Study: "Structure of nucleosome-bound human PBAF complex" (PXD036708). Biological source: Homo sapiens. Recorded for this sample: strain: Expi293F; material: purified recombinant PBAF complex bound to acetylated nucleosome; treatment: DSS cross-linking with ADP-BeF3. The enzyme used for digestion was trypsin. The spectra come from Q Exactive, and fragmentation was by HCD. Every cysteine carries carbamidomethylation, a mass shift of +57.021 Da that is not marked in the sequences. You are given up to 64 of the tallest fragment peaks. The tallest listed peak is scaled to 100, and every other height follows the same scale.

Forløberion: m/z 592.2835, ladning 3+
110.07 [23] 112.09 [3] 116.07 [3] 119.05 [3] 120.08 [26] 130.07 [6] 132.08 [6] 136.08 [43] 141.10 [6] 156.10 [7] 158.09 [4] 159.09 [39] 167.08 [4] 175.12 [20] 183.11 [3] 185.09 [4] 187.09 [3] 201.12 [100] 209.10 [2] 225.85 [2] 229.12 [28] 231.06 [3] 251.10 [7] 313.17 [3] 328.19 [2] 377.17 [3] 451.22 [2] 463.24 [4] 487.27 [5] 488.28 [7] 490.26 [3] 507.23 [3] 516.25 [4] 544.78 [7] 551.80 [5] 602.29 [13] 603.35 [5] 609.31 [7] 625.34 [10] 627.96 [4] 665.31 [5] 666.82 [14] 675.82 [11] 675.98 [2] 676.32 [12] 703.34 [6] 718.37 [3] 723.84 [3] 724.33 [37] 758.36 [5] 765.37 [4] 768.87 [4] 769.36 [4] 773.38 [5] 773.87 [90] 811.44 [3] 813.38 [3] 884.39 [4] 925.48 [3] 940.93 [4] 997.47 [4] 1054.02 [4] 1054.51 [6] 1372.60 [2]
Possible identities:
  DIVDDN(deam)EVRDLISDR [confident]
Modifications: deamidation on N6
Chemical formula: C72H119N21O31
Theoretical neutral mass: 1773.8381 Da
Error: -5.3 ppm
Matched intensity: 50%
Protein match: AT-rich interactive domain-containing protein 2 (ARID2, Q68CP9)
Peak annotations:
110.07 [23](?) 112.09 [3](immonium R-NH3) 116.07 [3](?) 119.05 [3](?) 120.08 [26](?) 130.07 [6](?) 132.08 [6](?) 136.08 [43](?) 141.10 [6](?) 156.10 [7](?) 158.09 [4](y1-NH3) 159.09 [39](?) 167.08 [4](?) 175.12 [20](y1) 183.11 [3](?) 185.09 [4](?) 187.09 [3](?) 201.12 [100](a2) 209.10 [2](?) 225.85 [2](?) 229.12 [28](b2) 231.06 [3](int(DD)) 251.10 [7](?) 313.17 [3](?) 328.19 [2](b3) 377.17 [3](y3) 451.22 [2](?) 463.24 [4](?) 487.27 [5](y8++) 488.28 [7](?) 490.26 [3](y4) 507.23 [3](?) 516.25 [4](y13+++) 544.78 [7](?) 551.80 [5](y9++) 602.29 [13](?) 603.35 [5](y5) 609.31 [7](y10++) 625.34 [10](?) 627.96 [4](?) 665.31 [5](?) 666.82 [14](y11++) 675.82 [11](?) 675.98 [2](?) 676.32 [12](?) 703.34 [6](?) 718.37 [3](y6) 723.84 [3](?) 724.33 [37](y12++) 758.36 [5](?) 765.37 [4](y13-NH3++) 768.87 [4](?) 769.36 [4](?) 773.38 [5](?) 773.87 [90](y13++) 811.44 [3](?) 813.38 [3](?) 884.39 [4](?) 925.48 [3](?) 940.93 [4](?) 997.47 [4](?) 1054.02 [4](?) 1054.51 [6](?) 1372.60 [2](?)